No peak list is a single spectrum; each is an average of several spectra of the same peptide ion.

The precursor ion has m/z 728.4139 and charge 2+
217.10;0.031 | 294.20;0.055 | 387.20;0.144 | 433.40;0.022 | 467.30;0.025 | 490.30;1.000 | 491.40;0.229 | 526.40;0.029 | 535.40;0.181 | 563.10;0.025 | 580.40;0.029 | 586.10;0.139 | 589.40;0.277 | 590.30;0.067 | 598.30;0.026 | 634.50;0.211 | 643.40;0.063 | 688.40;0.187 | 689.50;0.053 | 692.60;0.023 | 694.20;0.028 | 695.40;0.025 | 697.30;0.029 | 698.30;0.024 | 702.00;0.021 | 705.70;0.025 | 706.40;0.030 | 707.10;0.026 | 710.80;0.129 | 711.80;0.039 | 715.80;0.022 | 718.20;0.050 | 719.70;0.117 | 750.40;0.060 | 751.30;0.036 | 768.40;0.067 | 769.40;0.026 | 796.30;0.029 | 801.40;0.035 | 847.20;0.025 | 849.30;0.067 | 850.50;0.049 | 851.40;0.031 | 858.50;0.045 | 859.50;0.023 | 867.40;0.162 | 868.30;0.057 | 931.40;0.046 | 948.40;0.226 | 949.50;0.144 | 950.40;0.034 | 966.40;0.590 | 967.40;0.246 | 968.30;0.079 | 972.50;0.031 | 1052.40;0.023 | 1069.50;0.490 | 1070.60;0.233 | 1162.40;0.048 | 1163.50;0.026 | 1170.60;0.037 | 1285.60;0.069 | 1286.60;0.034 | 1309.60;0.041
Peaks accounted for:
294.20  y2
490.30  y4
589.40  y5
688.40  y6
801.40  y7
858.50  y8
972.50  y9
1069.50  y10
535.40  y10 2+
1170.60  y11
586.10  y11 2+
1285.60  y12
643.40  y12 2+
387.20  b4
598.30  b6
768.40  b8
867.40  b9
966.40  b10
1309.60  b13
634.50  y12-H2O 2+
750.40  b8-H2O
948.40  b10-H2O
719.70  parent-H2O 2+
491.40  y4 iso1
590.30  y5 iso1
689.50  y6 iso1
769.40  b8 iso1
859.50  y8 iso1
868.30  b9 iso1
967.40  b10 iso1
1070.60  y10 iso1
1286.60  y12 iso1
Matches:
#1 AVDTPNGLVVPVFK	0.99
PTMs: none | Chemical formula: C68H110N16O19 | Calculated mass: 1454.8133 Da | Explained intensity: 80% | Backbone bonds with an ion: 11 of 13 | Order not fixed by the main ion series: A1-V2, P11-V12

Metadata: Source organism: Escherichia coli. Precursor fragmentation: CID. Fragments were measured at unit resolution, so match them within 0.5 m/z.